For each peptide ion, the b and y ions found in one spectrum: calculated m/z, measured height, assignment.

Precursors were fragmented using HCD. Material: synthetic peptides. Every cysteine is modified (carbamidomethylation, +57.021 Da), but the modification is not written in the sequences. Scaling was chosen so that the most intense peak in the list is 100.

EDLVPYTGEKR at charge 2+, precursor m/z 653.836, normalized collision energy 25
245.077:8 <b2>
358.161:40 <b3>
425.725:17 <y7++>
457.229:15 <b4>
475.259:5 <y8++>
489.278:1 <y4>
531.801:6 <y9++>
589.314:1 <y10++>
590.326:2 <y5>
753.389:2 <y6>
850.442:100 <y7>
949.510:4 <y8>

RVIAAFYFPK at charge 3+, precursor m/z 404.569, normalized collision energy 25
147.113:10 <y1>
220.653:2 <b4++>
244.166:76 <y2>
256.177:10 <b2>
277.652:6 <y4++>
351.186:14 <y5++>
369.261:36 <b3>
391.234:32 <y3>
440.298:83 <b4>
511.335:100 <b5>
554.297:56 <y4>
658.404:28 <b6>
701.366:38 <y5>
772.403:16 <y6>
821.467:3 <b7>
843.440:3 <y7>

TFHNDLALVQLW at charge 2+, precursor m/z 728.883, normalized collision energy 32
205.097:55 <y1>
318.181:43 <y2>
386.182:10 <b3>
400.190:4 <b7++>
446.240:4 <y3>
456.732:15 <b8++>
500.225:5 <b4>
506.267:5 <b9++>
570.296:2 <b10++>
615.252:14 <b5>
626.838:3 <b11++>
728.336:25 <b6>
799.373:81 <b7>
912.457:100 <b8>
1011.526:45 <b9>
1139.584:28 <b10>
1252.668:4 <b11>

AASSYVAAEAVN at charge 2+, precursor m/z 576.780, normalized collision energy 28
133.061:100 <y1>
143.081:8 <b2>
230.114:5 <b3>
232.129:20 <y2>
303.166:6 <y3>
432.209:5 <y4>
480.209:7 <b5>
503.246:6 <y5>
574.283:9 <y6>
579.277:13 <b6>
650.314:10 <b7>
673.352:2 <y7>
721.352:7 <b8>
850.394:18 <b9>
921.431:24 <b10>
1020.500:3 <b11>

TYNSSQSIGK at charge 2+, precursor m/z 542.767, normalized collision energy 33
147.113:8 <y1>
204.134:27 <y2>
265.118:30 <b2>
317.218:14 <y3>
379.161:3 <b3>
404.250:27 <y4>
532.309:8 <y5>
619.341:24 <y6>
706.373:43 <y7>
820.416:100 <y8>
983.479:5 <y9>

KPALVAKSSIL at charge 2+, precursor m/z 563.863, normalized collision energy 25
132.102:7 <y1>
226.155:24 <b2>
245.186:12 <y2>
297.192:9 <b3>
332.218:1 <y3>
354.742:1 <b7++>
398.258:5 <b8++>
410.276:25 <b4>
419.250:3 <y4>
441.774:9 <b9++>
498.316:100 <b10++>
499.816:64 <y10++>
509.345:29 <b5>
547.345:10 <y5>
580.382:21 <b6>
618.382:23 <y6>
708.477:18 <b7>
717.451:24 <y7>
795.509:7 <b8>
830.535:14 <y8>
882.541:8 <b9>
901.572:26 <y9>
995.625:4 <b10>
998.624:46 <y10>

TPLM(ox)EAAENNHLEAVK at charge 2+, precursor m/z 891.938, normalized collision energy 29
147.113:34 <y1>
199.108:46 <b2>
246.181:21 <y2>
312.192:53 <b3>
317.218:52 <y3>
446.261:52 <y4>
459.227:56 <b4>
559.345:38 <y5>
588.270:47 <b5>
598.307:7 <y11++>
612.769:28 <b11++>
659.307:30 <b6>
669.311:24 <b12++>
696.404:26 <y6>
730.344:24 <b7>
733.833:58 <b13++>
736.346:45 <y13++>
769.351:100 <b14++>
792.888:34 <y14++>
810.447:26 <y7>
818.885:35 <b15++>
841.414:81 <y15++>
859.387:16 <b8>
924.490:52 <y8>
973.430:9 <b9>
1053.532:73 <y9>
1087.472:10 <b10>
1124.569:94 <y10>
1195.607:97 <y11>
1224.531:11 <b11>
1324.649:82 <y12>
1337.615:14 <b12>
1466.658:15 <b13>
1471.685:28 <y13>
1537.695:11 <b14>
1584.769:21 <y14>
1636.764:6 <b15>

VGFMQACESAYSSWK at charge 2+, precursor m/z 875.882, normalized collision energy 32
147.113:20 <y1>
157.097:6 <b2>
304.166:100 <b3>
333.192:21 <y2>
420.224:28 <y3>
435.206:12 <b4>
507.256:53 <y4>
563.265:6 <b5>
634.302:6 <b6>
670.320:36 <y5>
741.357:16 <y6>
828.389:37 <y7>
957.431:28 <y8>
1117.462:67 <y9>
1188.499:96 <y10>
1316.558:31 <y11>
1447.598:15 <y12>

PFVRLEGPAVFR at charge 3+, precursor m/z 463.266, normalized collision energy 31
175.119:7 <y1>
245.128:4 <b2>
250.653:2 <b4++>
295.176:6 <y5++>
322.187:4 <y2>
371.716:3 <b6++>
400.227:2 <b7++>
421.256:5 <y3>
448.753:1 <b8++>
484.272:2 <b9++>
492.293:9 <y4>
500.298:1 <b4>
522.801:4 <y9++>
572.335:46 <y10++>
589.346:4 <y5>
645.870:100 <y11++>
646.367:83 <y6>
742.425:2 <b6>
775.410:2 <y7>
799.446:5 <b7>
888.494:2 <y8>

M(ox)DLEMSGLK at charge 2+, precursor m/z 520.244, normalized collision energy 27
147.113:25 <y1>
260.197:5 <y2>
263.070:52 <b2>
317.218:9 <y3>
376.154:28 <b3>
389.212:4 <y7++>
404.250:28 <y4>
505.196:7 <b4>
535.291:50 <y5>
664.333:100 <y6>
777.417:71 <y7>
892.444:37 <y8>